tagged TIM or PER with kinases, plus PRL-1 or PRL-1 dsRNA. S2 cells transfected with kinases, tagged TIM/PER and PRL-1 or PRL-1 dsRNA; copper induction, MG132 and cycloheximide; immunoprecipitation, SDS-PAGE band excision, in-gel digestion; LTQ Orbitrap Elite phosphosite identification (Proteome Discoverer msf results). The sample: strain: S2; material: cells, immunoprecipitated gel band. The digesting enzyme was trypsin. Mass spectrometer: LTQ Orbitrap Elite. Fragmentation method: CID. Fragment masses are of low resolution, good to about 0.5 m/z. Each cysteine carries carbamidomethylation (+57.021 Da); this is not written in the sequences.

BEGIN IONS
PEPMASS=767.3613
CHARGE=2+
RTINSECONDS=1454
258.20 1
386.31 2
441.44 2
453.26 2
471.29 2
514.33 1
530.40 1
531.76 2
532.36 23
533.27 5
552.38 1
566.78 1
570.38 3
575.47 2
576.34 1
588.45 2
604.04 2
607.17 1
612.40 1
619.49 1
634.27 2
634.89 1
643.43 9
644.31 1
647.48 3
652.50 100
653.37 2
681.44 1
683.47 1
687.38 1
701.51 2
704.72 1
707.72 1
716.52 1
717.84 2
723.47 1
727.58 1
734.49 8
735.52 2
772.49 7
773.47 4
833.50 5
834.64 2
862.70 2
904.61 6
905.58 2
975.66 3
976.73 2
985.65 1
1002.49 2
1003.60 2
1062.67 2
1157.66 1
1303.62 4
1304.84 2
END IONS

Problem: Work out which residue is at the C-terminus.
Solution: Lysine (K).

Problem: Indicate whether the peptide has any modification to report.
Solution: No, none.

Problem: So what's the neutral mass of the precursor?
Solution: The expression (m/z − 1.00728) × 2 evaluates to 1532.708 Da.

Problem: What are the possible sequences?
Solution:
  TEPGSSAAVSDPCKK - 0.99

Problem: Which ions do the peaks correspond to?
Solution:
y4 532.36
y4+i 533.27
y11²⁺ 575.47
y13-H2O²⁺ 643.43
y5 647.48
y13²⁺ 652.50
y6 734.49
y6+i 735.52
a9 772.49
y7 833.50
y7+i 834.64
y8 904.61
y8+i 905.58
y9 975.66
y9+i 976.73
b11 1002.49
b11+i 1003.60
y13 1303.62

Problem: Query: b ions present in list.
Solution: b11.